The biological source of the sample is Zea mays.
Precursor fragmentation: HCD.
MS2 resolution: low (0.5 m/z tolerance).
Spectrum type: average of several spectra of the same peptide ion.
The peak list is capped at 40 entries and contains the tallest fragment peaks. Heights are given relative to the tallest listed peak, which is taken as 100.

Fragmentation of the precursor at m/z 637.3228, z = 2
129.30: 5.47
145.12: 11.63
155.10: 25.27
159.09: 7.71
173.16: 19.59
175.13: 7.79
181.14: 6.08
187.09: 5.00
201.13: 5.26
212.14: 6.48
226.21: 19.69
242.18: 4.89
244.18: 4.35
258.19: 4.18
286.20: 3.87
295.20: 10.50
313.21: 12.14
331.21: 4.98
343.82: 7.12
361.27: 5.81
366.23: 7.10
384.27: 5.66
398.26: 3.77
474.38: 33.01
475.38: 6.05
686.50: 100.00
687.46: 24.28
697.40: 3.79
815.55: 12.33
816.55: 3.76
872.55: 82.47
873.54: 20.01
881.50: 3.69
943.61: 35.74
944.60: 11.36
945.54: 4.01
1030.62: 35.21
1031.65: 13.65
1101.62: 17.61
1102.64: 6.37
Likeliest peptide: ATASAGEPDLSVR
Match probability: 0.99
PTMs: none
Formula: C52H88N16O21
Theoretical neutral mass: 1272.6310 Da
Backbone bonds with an ion: 9 of 12
Labelled peaks: y1 (175.13) | y3 (361.27) | y4 (474.38) | y6 (686.50) | y6 2+ (343.82) | y7 (815.55) | y8 (872.55) | y9 (943.61) | y10 (1030.62) | y11 (1101.62) | b2 (173.16) | b3 (244.18) | b4 (331.21) | b2-H2O (155.10) | b3-H2O (226.21) | b4-H2O (313.21) | b5-H2O (384.27) | a2 (145.12) | y4 isotope (475.38) | y6 isotope (687.46) | y7 isotope (816.55) | y8 isotope (873.54) | y9 isotope (944.60) | y10 isotope (1031.65) | y11 isotope (1102.64)